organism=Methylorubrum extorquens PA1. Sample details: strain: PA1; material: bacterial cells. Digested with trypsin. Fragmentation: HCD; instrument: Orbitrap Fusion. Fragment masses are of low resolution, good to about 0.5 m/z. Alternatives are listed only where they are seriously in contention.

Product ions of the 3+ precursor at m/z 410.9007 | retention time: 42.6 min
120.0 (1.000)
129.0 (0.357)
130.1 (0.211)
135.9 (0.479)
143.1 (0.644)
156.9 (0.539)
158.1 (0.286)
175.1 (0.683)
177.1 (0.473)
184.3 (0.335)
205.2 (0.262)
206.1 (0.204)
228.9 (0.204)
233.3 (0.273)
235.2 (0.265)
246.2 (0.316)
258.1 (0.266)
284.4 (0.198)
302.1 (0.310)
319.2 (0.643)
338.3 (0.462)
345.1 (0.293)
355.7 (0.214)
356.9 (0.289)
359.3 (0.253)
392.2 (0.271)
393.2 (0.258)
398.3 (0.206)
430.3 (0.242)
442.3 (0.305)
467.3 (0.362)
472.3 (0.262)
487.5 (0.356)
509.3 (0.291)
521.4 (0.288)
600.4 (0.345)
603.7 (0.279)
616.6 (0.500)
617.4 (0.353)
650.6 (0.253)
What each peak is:
120.0: imm(F)
175.1: y1
246.2: y2
302.1: y6++
359.3: y7++
Hits:
1. VVAPFDGVVTAR	moderate
2. AAVLGDSEKLAR as its M+1 isotope	very weak
Different peptides fit this precursor.
Measured neutral mass: 1229.680 Da